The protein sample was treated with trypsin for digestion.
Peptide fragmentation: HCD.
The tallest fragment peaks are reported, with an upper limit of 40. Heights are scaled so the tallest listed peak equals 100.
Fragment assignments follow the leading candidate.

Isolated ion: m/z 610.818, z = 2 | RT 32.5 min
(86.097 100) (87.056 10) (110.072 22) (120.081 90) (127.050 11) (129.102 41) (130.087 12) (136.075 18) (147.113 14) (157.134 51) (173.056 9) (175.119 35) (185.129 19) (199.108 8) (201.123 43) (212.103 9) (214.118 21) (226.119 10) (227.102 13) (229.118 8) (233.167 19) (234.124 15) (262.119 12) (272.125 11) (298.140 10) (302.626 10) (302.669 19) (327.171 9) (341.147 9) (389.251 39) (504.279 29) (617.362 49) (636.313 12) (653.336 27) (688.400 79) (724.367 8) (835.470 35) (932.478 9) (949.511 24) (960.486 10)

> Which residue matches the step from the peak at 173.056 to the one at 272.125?
The spacing comes out at 99.069. That corresponds to valine (V), residue mass 99.068.

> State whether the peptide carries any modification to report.
None.

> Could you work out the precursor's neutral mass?
Computed: 1219.621 Da. Method: (m/z − 1.00728) × 2.

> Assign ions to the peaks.
y(1)+ 175.119, y(3)+ 389.251, y(4)+ 504.279, y(5)+ 617.362, y(6)+ 688.400, y(7)+ 835.470, y(8)+ 949.511, b(2)+ 173.056, b(3)+ 272.125, y(8)-NH3+ 932.478, int AI-CO 157.134, int AI 185.129, int ID-CO 201.123, int VN 214.118, int ID 229.118, int NF-CO 234.124, int NF 262.119, Imm-L/I 86.097, Imm-N 87.056, Imm-F 120.081

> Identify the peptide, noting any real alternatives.
GDVNFAIDTIR [secure]

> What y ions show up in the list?
y1, y3, y4, y5, y6, y7 and y8.